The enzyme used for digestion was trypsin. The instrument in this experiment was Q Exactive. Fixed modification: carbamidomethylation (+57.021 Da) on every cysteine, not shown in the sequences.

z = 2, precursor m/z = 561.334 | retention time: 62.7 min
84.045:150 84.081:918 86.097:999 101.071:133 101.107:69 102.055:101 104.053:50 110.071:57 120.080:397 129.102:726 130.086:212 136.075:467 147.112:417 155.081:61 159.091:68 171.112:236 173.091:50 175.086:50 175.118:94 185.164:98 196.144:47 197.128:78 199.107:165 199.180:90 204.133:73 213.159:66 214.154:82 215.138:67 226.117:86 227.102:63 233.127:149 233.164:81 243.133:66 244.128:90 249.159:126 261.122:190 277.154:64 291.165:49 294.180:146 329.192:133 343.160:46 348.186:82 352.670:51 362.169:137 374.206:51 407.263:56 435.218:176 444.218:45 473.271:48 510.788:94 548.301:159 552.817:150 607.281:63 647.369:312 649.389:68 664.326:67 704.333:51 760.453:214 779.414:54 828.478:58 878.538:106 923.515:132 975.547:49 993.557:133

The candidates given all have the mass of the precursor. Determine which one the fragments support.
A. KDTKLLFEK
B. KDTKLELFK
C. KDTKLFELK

Option B.

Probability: 99%
Fragment annotation: 84.045 is Imm-E-H2O; 84.081 is Imm-K-NH3; 86.097 is Imm-L/I; 101.107 is a1; 102.055 is Imm-E; 120.080 is Imm-F; 129.102 is y1-H2O; 130.086 is y1-NH3; 147.112 is y1; 226.117 is b2-H2O; 227.102 is b2-NH3; 244.128 is b2; 277.154 is y2-NH3; 294.180 is y2; 407.263 is y3; 473.271 is b4; 552.817 is p-NH3++; 649.389 is y5; 760.453 is y6-NH3; 828.478 is b7; 878.538 is y7; 975.547 is b8; 993.557 is y8
Likely co-fragmented peptide: TPYIVLSGSGK/2 at m/z 561.31, with 199.107 is b2; 204.133 is y2; 291.165 is y3; 348.186 is y4; 362.169 is b3; 435.218 is y5; 548.301 is y6; 647.369 is y7; 923.515 is y9